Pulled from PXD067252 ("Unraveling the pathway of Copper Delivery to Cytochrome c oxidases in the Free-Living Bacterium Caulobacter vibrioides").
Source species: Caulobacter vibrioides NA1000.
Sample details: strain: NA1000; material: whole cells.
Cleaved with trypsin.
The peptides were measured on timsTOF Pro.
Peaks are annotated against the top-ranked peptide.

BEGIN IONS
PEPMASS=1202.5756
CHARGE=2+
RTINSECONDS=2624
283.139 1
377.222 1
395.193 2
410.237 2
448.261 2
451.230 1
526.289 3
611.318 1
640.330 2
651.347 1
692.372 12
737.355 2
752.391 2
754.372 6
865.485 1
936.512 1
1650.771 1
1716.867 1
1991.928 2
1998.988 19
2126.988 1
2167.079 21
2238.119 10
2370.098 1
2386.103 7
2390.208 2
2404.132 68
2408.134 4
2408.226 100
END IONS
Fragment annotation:
y3: 377.222
b4-H2O: 395.193
y4: 448.261
b5: 526.289
y5: 611.318
b6: 640.330
b7-NH3: 737.355
b7: 754.372
y14: 1650.771
y17: 1991.928
b19: 2126.988
precursor: 2404.132
Proposed peptide: DPSILNNPQNEEEEALYAVMK [high, 90%]
Molecular formula: C103H162N26O38S
Theoretical neutral mass: 2403.1264 Da
Precursor error: +4.3 ppm
Intensity explained: 33%
Backbone bonds with an ion: 8 of 20
Protein: Adenosylhomocysteinase (ahcY, Q9ABH0)
Taxon: Caulobacter vibrioides
Residues whose order the peaks leave open: D1-I4, P8-L16, M20-K21